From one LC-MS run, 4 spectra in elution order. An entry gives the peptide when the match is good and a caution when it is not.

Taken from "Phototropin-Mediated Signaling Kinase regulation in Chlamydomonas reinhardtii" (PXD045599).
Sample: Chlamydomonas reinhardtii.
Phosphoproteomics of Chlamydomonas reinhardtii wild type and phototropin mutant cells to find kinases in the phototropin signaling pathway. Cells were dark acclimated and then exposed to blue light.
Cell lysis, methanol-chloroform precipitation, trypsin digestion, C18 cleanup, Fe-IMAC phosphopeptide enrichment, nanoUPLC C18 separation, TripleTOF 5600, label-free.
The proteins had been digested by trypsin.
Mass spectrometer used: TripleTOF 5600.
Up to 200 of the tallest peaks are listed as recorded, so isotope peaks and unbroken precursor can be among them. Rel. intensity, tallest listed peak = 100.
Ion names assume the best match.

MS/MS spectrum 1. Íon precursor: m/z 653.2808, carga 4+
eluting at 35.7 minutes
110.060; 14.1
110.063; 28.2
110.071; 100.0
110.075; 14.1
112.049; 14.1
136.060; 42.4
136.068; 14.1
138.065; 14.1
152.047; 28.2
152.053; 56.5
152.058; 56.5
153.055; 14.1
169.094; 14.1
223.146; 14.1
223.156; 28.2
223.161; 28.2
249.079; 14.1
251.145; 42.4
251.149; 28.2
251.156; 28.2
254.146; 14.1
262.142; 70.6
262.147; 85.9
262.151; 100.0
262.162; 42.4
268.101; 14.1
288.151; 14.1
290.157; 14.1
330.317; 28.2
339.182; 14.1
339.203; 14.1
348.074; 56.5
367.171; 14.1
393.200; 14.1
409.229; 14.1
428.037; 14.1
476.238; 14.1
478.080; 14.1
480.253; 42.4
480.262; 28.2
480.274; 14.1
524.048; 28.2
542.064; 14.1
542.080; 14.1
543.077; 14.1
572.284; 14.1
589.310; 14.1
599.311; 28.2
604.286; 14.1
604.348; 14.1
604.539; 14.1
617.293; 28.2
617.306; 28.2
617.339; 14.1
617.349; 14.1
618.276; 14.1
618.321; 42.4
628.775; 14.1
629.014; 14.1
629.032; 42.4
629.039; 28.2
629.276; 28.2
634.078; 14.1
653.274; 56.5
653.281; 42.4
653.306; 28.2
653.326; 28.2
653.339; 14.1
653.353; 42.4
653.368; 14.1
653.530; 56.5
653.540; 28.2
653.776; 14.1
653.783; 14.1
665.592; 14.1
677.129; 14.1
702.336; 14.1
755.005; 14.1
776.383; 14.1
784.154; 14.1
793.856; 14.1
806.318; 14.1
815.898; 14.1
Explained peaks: 262.151 is y2 +SR; 476.238 is y4 +VD; 604.348 is y5 +K; 776.383 is y7 +GD; 251.149 is b2 +HL; 480.253 is b5 +SAA; 617.306 is b6 +H; 393.200 is b8++ +PA; 702.336 is y6-NH3; 599.311 is b6-H2O; 223.156 is a2; 628.775 is precursor-H3PO4++++; 367.171 is internal SAAH; 110.071 is imm(H)
Likeliest peptide: HLSAAHPAT(ph)S(ph)GGNSDRDGDKVDSR [unlikely, 35%]; or HLSAAHPAT(ph)SGGNS(ph)DRDGDKVDSR [unlikely, 30%]; or HLSAAHPATS(ph)GGNS(ph)DRDGDKVDSR [unlikely, 25%]
These differ only in where the modification sits.
Neutral mass: 2609.094 Da

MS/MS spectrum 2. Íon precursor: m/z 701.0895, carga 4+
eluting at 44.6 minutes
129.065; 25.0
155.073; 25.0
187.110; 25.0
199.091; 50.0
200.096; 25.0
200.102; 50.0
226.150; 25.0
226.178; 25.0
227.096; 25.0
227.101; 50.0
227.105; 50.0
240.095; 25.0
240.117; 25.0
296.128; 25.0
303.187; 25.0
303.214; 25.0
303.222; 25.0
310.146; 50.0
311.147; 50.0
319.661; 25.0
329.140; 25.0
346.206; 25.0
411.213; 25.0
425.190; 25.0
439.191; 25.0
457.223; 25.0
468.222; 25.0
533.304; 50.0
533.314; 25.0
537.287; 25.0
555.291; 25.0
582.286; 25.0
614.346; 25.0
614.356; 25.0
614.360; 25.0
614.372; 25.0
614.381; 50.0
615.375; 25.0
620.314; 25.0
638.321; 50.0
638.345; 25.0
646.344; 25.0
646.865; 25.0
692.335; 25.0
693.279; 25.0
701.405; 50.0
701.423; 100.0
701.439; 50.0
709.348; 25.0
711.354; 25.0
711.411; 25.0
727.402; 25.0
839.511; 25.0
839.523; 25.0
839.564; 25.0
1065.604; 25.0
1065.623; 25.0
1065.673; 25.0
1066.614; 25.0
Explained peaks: 303.214 is y2 +RK; 614.360 is y5 +PVD; 839.511 is y7 +PK; 1065.604 is y9 +PE; 533.304 is y9++; 646.344 is y11++ +PE; 555.291 is b5; 240.095 is b2-NH3; 310.146 is b3-H2O; 439.191 is b4-NH3; 638.321 is b6-H2O; 1066.614 is y9 iso1
Likeliest peptide: QQAQVTAAEDT(ph)ASEPEPEPKPVDRK [possible, 40%]; or QQAQVT(ph)AAEDTASEPEPEPKPVDRK [unlikely, 25%]; or QQAQVTAAEDTAS(ph)EPEPEPKPVDRK [unlikely, 25%]
These differ only in where the modification sits.
Neutral mass: 2800.329 Da

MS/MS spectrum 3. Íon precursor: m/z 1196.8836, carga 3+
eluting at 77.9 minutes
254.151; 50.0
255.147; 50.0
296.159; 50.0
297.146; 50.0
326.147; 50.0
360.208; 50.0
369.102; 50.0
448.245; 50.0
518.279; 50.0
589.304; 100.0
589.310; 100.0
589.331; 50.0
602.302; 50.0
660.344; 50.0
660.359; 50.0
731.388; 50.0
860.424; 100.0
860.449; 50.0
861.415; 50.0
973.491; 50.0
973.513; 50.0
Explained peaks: 518.279 is y5; 589.304 is y6 +A; 660.344 is y7 +A; 731.388 is y8 +A; 860.424 is y9 +E; 973.513 is y10 +L
Likeliest peptide: EAPPT(ph)PERPLAALS(ph)YASSDDEEELEAAAASGQR [unlikely, 15%]; or EAPPT(ph)PERPLAALSYAS(ph)SDDEEELEAAAASGQR [unlikely, 10%]; or EAPPT(ph)PERPLAALSYASS(ph)DDEEELEAAAASGQR [unlikely, 10%]; or EAPPT(ph)PERPLAALSY(ph)ASSDDEEELEAAAASGQR [unlikely, 10%]
These differ only in where the modification sits.
Neutral mass: 3587.629 Da

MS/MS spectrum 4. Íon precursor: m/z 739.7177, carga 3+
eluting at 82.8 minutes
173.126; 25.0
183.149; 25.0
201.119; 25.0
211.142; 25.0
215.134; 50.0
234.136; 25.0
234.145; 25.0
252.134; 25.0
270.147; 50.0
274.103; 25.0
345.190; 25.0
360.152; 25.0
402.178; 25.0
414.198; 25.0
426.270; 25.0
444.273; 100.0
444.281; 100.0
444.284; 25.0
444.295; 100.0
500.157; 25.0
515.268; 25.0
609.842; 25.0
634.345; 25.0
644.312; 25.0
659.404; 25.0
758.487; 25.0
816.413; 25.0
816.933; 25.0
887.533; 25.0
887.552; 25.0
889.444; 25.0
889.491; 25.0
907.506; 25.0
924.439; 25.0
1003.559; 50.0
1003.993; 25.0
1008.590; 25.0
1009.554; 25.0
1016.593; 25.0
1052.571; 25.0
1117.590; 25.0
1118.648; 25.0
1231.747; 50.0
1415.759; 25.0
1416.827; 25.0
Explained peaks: 234.145 is y2 +SK; 444.281 is y4 +PL; 659.404 is y6 +SK; 758.487 is y7 +V; 887.533 is y8 +E; 1117.590 is y10 +TE; 1415.759 is y13 +GQL; 201.119 is b2 +IS; 426.270 is y4-H2O; 816.933 is y15-NH3++; 270.147 is b3-H3PO4; 889.444 is b9-H3PO4; 173.126 is a2
Likeliest peptide: ISS(ph)TVSFGQLTEEVSKPLSK [unlikely, 35%]; or ISSTVS(ph)FGQLTEEVSKPLSK [unlikely, 25%]; or ISST(ph)VSFGQLTEEVSKPLSK [unlikely, 15%]; or IS(ph)STVSFGQLTEEVSKPLSK [unlikely, 15%]
These differ only in where the modification sits.
Neutral mass: 2216.131 Da